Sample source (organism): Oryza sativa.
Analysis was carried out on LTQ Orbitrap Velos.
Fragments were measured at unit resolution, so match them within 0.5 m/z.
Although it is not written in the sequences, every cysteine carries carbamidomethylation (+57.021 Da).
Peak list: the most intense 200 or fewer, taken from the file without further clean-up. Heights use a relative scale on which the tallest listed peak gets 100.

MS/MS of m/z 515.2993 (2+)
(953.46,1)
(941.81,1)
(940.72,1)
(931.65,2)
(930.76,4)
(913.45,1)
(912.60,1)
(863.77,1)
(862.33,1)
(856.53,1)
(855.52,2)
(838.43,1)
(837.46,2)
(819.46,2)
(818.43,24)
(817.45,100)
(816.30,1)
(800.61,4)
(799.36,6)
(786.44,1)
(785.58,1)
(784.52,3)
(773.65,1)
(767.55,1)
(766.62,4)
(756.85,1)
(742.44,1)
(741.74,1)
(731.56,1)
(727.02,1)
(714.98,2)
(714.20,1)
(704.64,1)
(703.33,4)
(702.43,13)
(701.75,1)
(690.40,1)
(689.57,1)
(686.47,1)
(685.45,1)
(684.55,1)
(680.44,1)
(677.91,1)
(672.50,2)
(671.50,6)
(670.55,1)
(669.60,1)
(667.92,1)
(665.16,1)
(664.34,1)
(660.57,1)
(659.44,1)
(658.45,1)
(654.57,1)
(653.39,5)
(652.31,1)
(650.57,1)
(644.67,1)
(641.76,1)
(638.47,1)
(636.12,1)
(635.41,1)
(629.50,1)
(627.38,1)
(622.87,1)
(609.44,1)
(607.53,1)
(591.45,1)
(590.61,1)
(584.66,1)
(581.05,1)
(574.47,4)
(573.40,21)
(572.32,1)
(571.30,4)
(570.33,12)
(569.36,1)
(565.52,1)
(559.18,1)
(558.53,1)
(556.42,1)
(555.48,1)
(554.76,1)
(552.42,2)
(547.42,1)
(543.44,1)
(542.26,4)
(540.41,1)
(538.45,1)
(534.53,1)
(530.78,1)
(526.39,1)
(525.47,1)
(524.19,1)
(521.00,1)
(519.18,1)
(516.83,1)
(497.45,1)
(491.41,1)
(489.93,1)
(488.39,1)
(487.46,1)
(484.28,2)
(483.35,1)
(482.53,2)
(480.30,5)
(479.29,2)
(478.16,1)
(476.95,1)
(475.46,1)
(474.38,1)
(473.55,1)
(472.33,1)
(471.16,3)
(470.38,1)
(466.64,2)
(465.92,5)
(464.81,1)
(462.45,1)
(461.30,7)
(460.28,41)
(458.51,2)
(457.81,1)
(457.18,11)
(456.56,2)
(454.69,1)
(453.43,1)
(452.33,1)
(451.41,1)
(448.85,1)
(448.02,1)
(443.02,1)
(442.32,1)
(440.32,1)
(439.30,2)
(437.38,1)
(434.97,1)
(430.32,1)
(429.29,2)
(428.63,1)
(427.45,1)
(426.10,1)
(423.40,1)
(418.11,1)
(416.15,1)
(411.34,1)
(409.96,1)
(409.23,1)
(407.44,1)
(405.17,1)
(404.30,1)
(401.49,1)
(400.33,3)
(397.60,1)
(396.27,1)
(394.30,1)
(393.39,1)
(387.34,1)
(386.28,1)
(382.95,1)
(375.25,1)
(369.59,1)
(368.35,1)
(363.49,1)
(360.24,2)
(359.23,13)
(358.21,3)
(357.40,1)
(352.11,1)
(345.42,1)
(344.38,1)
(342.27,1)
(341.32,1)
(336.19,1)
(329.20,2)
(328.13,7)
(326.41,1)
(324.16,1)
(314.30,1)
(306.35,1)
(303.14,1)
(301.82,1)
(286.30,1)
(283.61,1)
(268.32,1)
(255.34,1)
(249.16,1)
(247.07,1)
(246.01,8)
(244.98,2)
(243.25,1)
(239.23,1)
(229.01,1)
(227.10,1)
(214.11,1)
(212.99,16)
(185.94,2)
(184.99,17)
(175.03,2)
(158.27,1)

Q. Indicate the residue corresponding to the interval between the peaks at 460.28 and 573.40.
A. Gap of 113.12 observed, consistent with residue mass 113.08 for leucine or isoleucine (L/I).

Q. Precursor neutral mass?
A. 1028.584 Da, where the mass equals 2 times (m/z − 1.00728).

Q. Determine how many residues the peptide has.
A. Residues: 8.

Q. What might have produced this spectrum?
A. VLEDLTK(+42.01)K(+42.01), probability 98%

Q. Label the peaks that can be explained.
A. [(817.45, "y6"), (460.28, "y3"), (818.43, "y6 iso1"), (573.40, "y4"), (212.99, "b2"), (359.23, "y2"), (570.33, "b5"), (457.18, "b4"), (461.30, "y3 iso1"), (799.36, "y6-H2O"), (653.39, "b6-H2O"), (465.92, "y7++"), (574.47, "y4 iso1"), (571.30, "b5 iso1"), (360.24, "y2 iso1"), (654.57, "b6-H2O iso1")]

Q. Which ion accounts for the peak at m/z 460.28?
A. m/z 460.28 is labelled y3, which refers to the last 3 residues (TKK), charge 1+.

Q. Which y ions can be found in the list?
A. y2, y3, y4, y6 and y7.